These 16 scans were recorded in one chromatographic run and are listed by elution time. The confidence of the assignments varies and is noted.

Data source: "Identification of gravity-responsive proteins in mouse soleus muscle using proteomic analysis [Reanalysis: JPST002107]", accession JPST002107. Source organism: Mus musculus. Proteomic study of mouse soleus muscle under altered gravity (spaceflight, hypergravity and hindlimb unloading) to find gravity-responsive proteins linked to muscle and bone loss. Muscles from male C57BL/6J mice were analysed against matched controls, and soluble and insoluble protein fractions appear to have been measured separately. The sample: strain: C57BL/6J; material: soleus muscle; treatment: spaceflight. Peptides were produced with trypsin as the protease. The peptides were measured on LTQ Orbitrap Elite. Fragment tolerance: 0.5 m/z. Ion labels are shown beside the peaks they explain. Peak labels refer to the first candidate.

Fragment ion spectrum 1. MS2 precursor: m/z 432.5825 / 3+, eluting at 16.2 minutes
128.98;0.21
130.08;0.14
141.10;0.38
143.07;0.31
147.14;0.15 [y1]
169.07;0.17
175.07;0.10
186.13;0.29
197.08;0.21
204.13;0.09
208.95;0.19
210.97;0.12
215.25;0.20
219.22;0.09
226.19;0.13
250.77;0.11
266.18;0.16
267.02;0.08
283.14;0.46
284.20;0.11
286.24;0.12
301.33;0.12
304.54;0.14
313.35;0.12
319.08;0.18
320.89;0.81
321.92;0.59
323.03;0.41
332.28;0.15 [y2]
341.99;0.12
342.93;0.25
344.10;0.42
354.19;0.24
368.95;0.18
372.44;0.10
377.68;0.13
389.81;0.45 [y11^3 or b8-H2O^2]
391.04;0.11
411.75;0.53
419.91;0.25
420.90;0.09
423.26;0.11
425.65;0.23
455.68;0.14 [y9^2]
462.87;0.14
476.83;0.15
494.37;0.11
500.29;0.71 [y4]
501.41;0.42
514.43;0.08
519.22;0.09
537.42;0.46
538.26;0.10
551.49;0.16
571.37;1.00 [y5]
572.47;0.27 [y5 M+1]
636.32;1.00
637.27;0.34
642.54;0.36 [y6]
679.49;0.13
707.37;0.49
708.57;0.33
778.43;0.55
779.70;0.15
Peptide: EEKPAVAAAPK[Carbamidomethyl]K, 65% or EEKPAVAAAPKK[Carbamidomethyl], 5% or none of these, 30%

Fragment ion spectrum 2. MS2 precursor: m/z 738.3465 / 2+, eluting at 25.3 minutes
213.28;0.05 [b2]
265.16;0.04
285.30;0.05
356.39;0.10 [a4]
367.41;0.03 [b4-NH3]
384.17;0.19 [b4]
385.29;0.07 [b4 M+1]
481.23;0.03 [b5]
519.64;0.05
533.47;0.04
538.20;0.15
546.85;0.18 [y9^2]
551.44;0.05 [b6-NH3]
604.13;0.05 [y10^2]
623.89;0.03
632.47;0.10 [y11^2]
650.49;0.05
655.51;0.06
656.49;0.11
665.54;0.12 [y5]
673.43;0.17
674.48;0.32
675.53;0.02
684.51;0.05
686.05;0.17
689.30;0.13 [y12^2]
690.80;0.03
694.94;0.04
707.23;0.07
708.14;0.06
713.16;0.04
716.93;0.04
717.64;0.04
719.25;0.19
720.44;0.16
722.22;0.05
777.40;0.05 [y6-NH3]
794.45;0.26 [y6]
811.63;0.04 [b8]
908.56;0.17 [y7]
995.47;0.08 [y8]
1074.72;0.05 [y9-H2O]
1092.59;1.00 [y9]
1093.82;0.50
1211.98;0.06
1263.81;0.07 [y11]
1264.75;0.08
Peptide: VLGNPSNEE[Carbamidomethyl]M[Oxidation]NAK, 55% or VLGNPSNEEM[Oxidation]NAK[Carbamidomethyl], 10% or VLGNPSNE[Carbamidomethyl]EM[Oxidation]NAK, 10% or none of these, 25%

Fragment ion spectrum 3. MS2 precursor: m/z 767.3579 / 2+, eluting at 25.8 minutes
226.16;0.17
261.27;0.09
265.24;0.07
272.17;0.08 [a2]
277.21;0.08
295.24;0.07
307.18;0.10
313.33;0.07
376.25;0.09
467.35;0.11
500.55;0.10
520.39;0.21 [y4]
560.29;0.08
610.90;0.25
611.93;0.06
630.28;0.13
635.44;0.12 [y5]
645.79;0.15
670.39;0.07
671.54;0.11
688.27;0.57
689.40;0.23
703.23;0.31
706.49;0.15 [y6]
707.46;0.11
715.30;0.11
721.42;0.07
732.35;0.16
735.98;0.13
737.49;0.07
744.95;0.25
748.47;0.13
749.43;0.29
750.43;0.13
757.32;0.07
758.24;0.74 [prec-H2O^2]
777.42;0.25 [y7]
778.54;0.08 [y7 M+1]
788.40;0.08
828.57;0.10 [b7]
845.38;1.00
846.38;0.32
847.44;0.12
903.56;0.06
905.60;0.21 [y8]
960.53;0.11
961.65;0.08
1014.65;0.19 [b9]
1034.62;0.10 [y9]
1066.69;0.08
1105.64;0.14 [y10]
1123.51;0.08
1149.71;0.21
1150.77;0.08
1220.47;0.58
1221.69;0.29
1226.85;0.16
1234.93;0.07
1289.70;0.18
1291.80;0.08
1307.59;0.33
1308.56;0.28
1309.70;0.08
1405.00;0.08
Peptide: [Carbamidomethyl]-LEEAEKAADESER, 35% or LEE[Carbamidomethyl]AEKAADESER, 25% or LE[Carbamidomethyl]EAEKAADESER, 15% or none of these, 25%

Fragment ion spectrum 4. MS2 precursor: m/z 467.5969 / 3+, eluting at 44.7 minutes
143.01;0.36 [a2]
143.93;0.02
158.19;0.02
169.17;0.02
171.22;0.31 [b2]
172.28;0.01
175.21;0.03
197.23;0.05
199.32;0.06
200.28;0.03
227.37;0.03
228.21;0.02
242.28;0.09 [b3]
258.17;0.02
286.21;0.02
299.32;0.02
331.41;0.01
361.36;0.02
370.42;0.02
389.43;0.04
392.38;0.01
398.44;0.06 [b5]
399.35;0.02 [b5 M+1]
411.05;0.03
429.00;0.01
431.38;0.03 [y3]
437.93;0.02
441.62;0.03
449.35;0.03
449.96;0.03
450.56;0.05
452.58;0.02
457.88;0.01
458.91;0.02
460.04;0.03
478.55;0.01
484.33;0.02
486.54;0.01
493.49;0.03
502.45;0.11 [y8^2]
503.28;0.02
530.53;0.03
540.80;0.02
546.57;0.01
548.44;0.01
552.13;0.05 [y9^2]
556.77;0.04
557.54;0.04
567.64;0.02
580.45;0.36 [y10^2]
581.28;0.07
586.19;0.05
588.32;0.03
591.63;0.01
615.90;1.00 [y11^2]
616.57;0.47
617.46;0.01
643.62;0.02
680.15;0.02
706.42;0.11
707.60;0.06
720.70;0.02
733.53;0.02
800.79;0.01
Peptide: GLAGVENVTELKK[Carbamyl], 15% or GLAGVENVTELK[Carbamyl]K, 10% or none of these, 75%

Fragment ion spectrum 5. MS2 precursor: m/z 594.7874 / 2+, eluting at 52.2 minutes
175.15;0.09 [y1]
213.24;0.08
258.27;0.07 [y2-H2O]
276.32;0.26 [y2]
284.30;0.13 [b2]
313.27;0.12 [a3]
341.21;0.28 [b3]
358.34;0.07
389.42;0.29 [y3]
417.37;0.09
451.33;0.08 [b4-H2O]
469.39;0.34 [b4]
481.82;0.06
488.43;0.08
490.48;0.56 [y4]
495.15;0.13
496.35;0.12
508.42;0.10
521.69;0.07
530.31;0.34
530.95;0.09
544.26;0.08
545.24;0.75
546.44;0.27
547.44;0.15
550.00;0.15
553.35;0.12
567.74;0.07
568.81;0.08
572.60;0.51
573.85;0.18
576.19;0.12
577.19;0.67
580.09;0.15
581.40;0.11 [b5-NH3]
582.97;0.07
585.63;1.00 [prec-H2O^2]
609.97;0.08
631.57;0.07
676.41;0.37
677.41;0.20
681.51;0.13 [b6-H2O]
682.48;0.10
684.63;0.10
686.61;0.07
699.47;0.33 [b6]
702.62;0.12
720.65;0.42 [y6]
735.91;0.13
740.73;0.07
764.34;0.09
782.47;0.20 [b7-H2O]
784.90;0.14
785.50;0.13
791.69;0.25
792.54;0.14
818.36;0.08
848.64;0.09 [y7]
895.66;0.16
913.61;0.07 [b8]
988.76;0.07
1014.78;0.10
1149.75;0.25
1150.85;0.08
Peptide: WN[Ammonia-loss]GQETTLTR, 40% or WNGQ[Ammonia-loss]ETTLTR, 35% or none of these, 25%

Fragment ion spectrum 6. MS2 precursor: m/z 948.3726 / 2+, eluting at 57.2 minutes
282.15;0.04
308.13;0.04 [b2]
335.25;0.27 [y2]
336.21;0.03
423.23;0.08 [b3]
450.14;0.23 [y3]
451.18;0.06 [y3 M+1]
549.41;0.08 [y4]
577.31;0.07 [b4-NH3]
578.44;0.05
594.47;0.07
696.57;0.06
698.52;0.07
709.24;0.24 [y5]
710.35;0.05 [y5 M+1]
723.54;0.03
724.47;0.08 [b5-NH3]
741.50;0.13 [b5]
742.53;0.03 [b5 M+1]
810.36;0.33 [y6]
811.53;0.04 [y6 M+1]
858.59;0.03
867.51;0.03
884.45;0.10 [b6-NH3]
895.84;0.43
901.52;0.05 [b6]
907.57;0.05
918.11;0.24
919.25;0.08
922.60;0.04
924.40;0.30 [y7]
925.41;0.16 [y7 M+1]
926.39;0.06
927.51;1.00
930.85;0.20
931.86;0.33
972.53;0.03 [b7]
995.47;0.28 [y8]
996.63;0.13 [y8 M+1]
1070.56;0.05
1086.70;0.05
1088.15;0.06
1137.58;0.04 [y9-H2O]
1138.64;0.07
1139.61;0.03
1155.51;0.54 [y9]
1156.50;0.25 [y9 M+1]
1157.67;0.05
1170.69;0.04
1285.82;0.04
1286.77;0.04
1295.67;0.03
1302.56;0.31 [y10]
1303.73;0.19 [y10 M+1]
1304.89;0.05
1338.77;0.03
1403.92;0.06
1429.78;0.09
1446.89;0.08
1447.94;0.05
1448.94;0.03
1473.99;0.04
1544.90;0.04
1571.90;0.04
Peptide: C[Carbamidomethyl]FDK[Carbamyl]FC[Carbamidomethyl]ANTC[Carbamidomethyl]VDC[Carbamidomethyl]R, 90%

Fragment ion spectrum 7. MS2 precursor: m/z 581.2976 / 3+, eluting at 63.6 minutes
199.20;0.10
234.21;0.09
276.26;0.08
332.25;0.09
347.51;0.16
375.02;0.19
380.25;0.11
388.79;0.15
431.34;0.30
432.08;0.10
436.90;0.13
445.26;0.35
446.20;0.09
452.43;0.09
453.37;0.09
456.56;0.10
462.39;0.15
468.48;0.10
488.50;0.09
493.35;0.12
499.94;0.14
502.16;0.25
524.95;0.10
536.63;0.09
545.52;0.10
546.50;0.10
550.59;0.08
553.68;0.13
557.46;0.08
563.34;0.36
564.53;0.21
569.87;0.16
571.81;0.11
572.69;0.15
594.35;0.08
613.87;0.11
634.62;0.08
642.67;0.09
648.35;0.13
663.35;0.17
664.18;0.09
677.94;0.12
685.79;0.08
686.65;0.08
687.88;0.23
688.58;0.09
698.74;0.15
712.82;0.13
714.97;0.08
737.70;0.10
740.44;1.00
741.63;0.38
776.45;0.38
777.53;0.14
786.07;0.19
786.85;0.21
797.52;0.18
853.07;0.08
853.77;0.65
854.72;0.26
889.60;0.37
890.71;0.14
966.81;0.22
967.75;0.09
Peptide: unassigned

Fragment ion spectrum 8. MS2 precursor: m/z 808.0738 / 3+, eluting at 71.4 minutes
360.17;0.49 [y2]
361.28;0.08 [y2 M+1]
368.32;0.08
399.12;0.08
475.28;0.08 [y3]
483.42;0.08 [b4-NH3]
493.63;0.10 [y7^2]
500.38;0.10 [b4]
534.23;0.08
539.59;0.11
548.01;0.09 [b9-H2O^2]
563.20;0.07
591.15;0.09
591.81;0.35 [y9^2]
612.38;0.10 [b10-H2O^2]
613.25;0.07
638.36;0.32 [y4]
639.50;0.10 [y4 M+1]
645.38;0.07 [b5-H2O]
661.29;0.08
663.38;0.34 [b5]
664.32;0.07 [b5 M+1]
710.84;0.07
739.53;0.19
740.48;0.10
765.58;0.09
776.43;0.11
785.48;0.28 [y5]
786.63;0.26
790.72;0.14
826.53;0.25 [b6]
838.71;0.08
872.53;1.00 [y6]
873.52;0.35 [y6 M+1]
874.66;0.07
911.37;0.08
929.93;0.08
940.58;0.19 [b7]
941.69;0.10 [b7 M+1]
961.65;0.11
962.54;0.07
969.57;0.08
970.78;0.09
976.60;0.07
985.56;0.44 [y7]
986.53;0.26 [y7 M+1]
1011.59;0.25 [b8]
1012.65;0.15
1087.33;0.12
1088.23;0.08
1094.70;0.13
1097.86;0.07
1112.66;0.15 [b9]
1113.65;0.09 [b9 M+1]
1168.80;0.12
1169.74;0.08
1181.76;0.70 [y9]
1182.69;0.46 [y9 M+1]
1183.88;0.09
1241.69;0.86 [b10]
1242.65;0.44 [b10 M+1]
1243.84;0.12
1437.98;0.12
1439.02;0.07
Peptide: RLETYYNATEPVISFYDK[Carbamidomethyl]R, 70% or none of these, 30%

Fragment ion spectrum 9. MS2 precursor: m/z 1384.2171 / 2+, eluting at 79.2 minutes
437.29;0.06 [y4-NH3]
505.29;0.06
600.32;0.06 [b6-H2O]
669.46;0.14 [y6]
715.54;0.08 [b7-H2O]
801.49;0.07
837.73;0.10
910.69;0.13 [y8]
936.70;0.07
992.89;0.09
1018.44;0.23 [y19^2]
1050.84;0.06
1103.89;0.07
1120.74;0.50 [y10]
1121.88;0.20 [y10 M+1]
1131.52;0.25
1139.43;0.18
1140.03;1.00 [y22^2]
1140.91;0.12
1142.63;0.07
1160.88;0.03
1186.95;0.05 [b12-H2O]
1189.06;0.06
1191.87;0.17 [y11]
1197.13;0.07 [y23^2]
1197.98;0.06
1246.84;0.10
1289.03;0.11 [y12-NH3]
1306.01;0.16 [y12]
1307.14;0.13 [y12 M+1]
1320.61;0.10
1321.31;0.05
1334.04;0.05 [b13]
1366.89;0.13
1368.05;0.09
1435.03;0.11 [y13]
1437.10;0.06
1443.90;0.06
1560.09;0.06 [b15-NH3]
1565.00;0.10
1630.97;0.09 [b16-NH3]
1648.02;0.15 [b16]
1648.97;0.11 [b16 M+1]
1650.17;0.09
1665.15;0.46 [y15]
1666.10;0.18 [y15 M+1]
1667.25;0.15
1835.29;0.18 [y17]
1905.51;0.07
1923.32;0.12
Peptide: IFNN[Deamidated]GADLSGITEENAPLKLSQAVHK, 75% or IFNNGADLSGITEEN[Deamidated]APLKLSQAVHK, 15%

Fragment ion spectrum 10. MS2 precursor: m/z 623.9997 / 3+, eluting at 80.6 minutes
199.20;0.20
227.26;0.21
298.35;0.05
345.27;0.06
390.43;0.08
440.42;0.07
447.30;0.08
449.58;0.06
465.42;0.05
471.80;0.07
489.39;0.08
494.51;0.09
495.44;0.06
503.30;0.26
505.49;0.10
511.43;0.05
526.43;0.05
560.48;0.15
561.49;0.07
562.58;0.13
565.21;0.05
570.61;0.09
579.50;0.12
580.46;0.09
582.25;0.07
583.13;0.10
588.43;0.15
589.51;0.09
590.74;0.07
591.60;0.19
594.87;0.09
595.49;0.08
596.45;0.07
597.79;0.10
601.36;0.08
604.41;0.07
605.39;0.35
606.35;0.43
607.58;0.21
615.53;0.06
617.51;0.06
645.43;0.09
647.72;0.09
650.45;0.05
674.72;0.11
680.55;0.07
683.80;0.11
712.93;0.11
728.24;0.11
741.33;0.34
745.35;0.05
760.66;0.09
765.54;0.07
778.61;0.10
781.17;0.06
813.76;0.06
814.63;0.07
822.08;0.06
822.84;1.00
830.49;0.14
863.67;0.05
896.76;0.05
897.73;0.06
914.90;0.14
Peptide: no reliable match

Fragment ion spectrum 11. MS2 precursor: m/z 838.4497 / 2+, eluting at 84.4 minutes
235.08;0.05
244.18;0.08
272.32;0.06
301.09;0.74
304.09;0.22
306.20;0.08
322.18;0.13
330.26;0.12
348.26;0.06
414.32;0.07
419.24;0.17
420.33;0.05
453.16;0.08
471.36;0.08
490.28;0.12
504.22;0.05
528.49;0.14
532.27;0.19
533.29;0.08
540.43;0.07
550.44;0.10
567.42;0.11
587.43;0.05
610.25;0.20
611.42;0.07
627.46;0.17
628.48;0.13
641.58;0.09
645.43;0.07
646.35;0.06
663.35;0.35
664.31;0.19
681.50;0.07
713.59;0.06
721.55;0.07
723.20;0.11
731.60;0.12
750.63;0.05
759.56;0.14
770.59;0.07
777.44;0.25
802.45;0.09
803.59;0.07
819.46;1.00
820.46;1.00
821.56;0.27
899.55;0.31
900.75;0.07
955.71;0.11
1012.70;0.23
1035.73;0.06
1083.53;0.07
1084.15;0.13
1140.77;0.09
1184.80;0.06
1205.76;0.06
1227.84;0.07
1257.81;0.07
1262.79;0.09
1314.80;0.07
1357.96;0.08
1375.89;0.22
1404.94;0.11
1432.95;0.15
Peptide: not identified

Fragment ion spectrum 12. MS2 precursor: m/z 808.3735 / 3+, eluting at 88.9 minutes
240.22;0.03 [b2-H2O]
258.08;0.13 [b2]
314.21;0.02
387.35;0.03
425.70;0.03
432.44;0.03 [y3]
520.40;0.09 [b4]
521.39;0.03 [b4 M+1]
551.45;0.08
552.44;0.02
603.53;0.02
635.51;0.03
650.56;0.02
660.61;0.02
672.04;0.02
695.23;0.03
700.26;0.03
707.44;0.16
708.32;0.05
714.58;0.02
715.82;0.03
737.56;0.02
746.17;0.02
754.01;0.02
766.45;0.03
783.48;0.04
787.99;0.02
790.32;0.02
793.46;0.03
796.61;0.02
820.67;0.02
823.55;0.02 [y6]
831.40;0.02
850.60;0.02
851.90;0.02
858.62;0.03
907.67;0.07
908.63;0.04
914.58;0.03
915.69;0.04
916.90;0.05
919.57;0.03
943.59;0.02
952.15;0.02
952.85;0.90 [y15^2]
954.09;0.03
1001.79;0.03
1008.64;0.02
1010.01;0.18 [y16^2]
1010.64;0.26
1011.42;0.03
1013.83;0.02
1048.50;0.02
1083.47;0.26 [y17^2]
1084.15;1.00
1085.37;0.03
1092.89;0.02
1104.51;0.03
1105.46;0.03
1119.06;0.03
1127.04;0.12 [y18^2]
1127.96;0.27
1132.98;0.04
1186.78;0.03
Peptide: [Carbamidomethyl]-ISFDPQDTFESEFYLDEKR, 35% or none of these, 65%

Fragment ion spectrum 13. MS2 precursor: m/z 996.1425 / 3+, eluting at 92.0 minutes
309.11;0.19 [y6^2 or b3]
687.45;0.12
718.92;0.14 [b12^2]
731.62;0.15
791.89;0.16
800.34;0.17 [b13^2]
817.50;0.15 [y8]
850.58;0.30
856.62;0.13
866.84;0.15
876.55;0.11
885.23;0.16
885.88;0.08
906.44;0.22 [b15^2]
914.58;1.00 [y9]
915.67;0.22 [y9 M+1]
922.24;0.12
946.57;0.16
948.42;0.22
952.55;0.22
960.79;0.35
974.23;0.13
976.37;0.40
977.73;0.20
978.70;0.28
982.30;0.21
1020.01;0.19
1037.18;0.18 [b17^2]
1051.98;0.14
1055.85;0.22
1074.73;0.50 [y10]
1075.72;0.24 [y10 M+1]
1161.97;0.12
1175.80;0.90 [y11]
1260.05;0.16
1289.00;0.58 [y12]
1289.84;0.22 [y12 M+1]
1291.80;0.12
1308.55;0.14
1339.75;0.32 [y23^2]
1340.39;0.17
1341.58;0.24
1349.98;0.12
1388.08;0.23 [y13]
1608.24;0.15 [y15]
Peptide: [Carbamyl]-AGHPFM[Oxidation]WNEHLGYVLTC[Carbamidomethyl]PSNLGTGLR, 25% or [Carbamyl]-AGHP[Oxidation]FMWNEHLGYVLTC[Carbamidomethyl]PSNLGTGLR, 10% or none of these, 65%

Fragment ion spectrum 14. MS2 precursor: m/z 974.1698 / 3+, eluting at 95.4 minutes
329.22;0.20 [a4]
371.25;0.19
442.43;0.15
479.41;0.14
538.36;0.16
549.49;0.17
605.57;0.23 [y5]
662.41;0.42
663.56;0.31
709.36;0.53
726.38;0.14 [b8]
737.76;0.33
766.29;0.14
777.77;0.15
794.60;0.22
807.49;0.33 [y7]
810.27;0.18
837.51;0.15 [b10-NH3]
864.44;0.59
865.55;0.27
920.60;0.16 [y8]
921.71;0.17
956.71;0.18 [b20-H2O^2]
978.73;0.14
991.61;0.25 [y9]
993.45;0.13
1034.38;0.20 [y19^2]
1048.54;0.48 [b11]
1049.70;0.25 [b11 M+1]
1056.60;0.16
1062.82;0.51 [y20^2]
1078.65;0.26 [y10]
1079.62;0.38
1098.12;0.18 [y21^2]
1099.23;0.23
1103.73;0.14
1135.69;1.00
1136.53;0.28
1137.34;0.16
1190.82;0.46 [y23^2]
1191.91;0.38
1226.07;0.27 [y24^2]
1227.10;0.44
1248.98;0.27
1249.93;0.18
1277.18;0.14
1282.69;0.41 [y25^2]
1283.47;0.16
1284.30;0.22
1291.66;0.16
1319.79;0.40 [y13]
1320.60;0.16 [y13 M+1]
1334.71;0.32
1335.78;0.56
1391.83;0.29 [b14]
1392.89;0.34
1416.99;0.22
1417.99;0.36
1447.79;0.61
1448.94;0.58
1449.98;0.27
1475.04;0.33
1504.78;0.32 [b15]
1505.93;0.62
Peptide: VADALANAAGH[Carbamidomethyl]LDDLPGALSALSDLHAHK, 35% or VADALANAAGHLDDLPGALSALSDLH[Carbamidomethyl]AHK, 10% or VADALANAAGHLDDLPGALSALSDLHAH[Carbamidomethyl]K, 10% or VADALANAAGHLD[Carbamidomethyl]DLPGALSALSDLHAHK, 5% or none of these, 40%

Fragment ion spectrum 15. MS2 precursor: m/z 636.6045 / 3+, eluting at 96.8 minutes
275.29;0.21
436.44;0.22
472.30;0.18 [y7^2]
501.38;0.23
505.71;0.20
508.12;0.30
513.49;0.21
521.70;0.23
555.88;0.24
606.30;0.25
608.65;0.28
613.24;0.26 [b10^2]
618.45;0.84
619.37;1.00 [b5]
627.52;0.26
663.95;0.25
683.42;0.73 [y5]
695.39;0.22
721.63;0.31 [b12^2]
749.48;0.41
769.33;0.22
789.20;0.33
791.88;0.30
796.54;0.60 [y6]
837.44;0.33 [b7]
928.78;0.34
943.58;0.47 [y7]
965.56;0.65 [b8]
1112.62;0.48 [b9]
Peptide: [Carbamidomethyl]-TVMDDFAQFLDTC[Carbamidomethyl]C[Carbamidomethyl]K, 35% or none of these, 65%

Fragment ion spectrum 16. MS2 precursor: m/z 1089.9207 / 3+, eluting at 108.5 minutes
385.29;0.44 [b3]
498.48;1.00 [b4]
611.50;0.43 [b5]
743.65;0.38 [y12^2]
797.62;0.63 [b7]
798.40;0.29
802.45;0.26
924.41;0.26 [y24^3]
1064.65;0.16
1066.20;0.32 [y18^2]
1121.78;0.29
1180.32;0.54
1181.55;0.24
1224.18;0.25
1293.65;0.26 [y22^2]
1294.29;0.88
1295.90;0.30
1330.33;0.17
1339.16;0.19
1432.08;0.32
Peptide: [Carbamidomethyl]-VVELLADIVQNSSLEDSQIEKERDVILR, 40% or none of these, 60%